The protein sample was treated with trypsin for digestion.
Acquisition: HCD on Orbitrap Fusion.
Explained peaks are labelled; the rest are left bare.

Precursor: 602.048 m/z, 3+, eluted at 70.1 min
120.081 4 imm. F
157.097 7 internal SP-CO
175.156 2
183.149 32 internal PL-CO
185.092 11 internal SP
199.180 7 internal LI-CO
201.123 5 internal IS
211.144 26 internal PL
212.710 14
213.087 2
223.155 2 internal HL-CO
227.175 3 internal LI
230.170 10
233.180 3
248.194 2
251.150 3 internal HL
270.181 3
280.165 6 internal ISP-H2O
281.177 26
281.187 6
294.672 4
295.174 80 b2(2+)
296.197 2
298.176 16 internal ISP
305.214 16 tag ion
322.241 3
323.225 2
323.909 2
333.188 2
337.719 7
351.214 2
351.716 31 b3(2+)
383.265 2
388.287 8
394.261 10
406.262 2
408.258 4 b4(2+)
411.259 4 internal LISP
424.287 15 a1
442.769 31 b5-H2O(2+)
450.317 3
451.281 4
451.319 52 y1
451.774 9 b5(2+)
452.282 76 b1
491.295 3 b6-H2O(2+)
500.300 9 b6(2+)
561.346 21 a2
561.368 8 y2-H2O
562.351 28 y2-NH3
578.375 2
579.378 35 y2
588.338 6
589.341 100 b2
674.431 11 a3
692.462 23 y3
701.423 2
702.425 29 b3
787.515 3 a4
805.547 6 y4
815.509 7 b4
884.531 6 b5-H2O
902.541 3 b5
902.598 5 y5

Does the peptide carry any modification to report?
Yes, specifically a TMTpro tag on the N-terminus and a TMTpro tag on K10.

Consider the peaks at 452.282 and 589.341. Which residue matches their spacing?
The step is 137.059; histidine (H) has residue mass 137.059 and matches it.

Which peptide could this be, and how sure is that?
#1 [TMTpro]-FHLISPLIQK[TMTpro] - secure, 99%

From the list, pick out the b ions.
b1, b2, b3, b4, b5 and b6.